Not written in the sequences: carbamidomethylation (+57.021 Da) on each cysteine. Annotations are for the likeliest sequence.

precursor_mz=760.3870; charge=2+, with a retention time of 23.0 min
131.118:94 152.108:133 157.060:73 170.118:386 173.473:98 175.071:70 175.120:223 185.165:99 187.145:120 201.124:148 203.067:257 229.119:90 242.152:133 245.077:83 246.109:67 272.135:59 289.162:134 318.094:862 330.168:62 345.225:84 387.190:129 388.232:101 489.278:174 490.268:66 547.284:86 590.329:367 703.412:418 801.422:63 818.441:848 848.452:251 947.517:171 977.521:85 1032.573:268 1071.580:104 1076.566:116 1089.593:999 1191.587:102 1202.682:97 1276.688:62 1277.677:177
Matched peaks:
| m/z | ion |
|---|---|
| 175.120 | y1 +R |
| 289.162 | y2 +N |
| 388.232 | y3 +V |
| 489.278 | y4 +T |
| 590.329 | y5 +T |
| 703.412 | y6 +L |
| 818.441 | y7 +D |
| 1032.573 | y8 +K[+86.0368] |
| 1089.593 | y9 +G |
| 1202.682 | y10 +L |
| 203.067 | b2 +SD |
| 318.094 | b3 +D |
| 272.135 | y2-NH3 |
| 1071.580 | y9-H2O |
| 175.071 | a2 |
| 201.124 | int(TV) |
| 229.119 | int(DL) |
| 330.168 | int(K[+86.0368]D) |
| 387.190 | int(GK[+86.0368]D) |
Suggested sequence: SDDLGK[+86.0368]DLTTVNR
ID confidence: fairly confident
Mods: hydroxyisobutyrylation on K6 | Elemental formula: C62H106N18O26 | Matched intensity: 68% | Cleavages seen: 11 of 12 | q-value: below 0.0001 | Protein: Spectrin beta chain, erythrocytic (Sptb, P15508) | Protein positions: 1396-1408 | Organism: Mus musculus | Neutral mass: 1518.759 Da

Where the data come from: The biological source of the sample is Mus musculus. Proteolytic enzyme: trypsin. Instrument: Q Exactive Plus (fragmentation by HCD).